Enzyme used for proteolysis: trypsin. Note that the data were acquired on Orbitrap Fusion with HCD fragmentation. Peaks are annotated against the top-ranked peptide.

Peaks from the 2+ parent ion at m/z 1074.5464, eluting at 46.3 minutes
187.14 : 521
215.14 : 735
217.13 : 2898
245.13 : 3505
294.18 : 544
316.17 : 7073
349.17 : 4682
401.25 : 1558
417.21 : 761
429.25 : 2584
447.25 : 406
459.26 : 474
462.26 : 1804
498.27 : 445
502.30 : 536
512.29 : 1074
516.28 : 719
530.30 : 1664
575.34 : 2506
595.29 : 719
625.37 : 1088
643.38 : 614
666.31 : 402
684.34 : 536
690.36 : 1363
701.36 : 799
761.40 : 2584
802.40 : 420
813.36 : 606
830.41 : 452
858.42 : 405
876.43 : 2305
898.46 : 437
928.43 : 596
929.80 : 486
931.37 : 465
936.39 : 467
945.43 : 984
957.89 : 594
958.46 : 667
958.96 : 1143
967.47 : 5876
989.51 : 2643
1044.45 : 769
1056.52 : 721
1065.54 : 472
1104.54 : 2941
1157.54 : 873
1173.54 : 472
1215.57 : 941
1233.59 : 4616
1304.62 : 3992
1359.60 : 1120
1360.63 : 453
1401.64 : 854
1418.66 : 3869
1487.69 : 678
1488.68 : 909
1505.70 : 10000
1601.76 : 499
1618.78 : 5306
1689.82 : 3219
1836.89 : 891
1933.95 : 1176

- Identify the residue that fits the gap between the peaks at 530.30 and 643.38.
  Between the peaks lies a gap of 113.08, matching leucine or isoleucine (L/I), for which the residue mass is 113.08.

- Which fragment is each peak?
  y3 at 349.17, y4 at 462.26, y5 at 575.34, y6 at 690.36, y7 at 761.40, y8 at 876.43, y9 at 989.51, y10 at 1104.54, y11 at 1233.59, y12 at 1304.62, y13 at 1418.66, y14 at 1505.70, y15 at 1618.78, y16 at 1689.82, y17 at 1836.89, y18 at 1933.95, y18 2+ at 967.47, b2 at 215.14, b4 at 459.26, b5 at 530.30, b6 at 643.38, y8-H2O at 858.42, y11-H2O at 1215.57, y13-NH3 at 1401.64, y14-H2O at 1487.69, y14-NH3 at 1488.68, y15-NH3 at 1601.76, y18-H2O 2+ at 958.46, y18-NH3 2+ at 958.96, b3-H2O at 294.18, b5-H2O at 512.29, b6-H2O at 625.37, b9-NH3 at 898.46, a2 at 187.14, a5 at 502.30, p-H2O 2+ at 1065.54, PF-CO internal at 217.13, PF internal at 245.13, PFA internal at 316.17, TPFA internal at 417.21, PFAL internal at 429.25, PFALS internal at 516.28

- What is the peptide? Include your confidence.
  LTPFALSNAEDLDADLISDK
Reliability: 99%

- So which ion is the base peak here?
  Assignment for m/z 1505.70: y14, i.e. the last 14 residues (SNAEDLDADLISDK), charge 1+.